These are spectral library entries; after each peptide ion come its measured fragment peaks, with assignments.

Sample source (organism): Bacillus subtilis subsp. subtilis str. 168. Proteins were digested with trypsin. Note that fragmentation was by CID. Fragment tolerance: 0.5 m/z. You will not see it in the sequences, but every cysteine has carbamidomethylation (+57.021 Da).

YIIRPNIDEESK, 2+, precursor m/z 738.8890
234.14 16 y2
249.20 6 a2
327.29 5
345.21 8 y3-H2O
363.20 5 y3
384.31 7
410.31 6
435.31 6
455.39 12
456.36 7
458.39 5
474.24 15 y4-H2O
492.27 31 y4
540.43 6
546.38 17 b4
550.41 6
551.34 8
568.47 17
569.46 8
600.83 8 y10(2+)
601.75 6
602.57 8
607.49 10 y5
610.75 11
611.48 6
646.35 16
647.07 12
657.32 6
665.31 8
666.11 8 b11(2+)
697.53 8
698.51 6
720.59 9 y6
721.41 15
729.67 36 p-H2O(2+)
730.49 19
757.57 6 b6
779.35 42
780.41 10
842.68 9
870.55 16 b7
871.51 5 b7 isotope
908.49 71
909.45 22
913.68 6
931.60 25 y8
985.64 100 b8
986.64 40 b8 isotope
1021.53 48
1022.64 20
1087.60 5 y9
1092.60 44
1093.59 13
1114.73 30 b9
1115.66 12 b9 isotope
1201.72 5
1215.81 5 a10
1243.72 77 b10
1244.81 36 b10 isotope
1312.72 10 b11-H2O
1330.77 27 b11
1331.80 14 b11 isotope
1348.53 8
1349.80 5
Certainty: almost certain, 99%